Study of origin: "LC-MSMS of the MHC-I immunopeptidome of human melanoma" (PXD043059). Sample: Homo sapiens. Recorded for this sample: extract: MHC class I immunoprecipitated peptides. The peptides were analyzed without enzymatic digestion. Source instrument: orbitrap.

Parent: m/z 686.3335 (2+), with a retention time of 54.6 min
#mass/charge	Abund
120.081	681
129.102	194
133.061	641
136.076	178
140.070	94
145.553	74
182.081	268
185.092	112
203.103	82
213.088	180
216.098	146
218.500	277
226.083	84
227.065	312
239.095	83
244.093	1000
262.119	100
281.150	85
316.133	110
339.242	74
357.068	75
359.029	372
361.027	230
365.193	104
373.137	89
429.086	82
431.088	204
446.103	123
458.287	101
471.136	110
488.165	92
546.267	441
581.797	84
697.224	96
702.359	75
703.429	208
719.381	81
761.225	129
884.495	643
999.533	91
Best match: DQEDPLKHAGVY (confidence 99%)
Monoisotopic mass: 1370.6466 Da
Matched intensity: 49%
Protein: KAT8 regulatory NSL complex subunit 2 (KANSL2, Q9H9L4)
Stretches of unproven order: D1-Q2, P5-K7, H8-G10
Marked peaks: 182.081: y1, 281.150: y2, 546.267: y5, 884.495: y8, 999.533: y9, 244.093: b2, 373.137: b3, 488.165: b4, 226.083: b2-H2O, 227.065: b2-NH3, 471.136: b4-NH3, 216.098: a2, 185.092: internal DP-CO, 213.088: internal DP, 339.242: internal PLK, 365.193: internal HAGV, 136.076: imm(Y)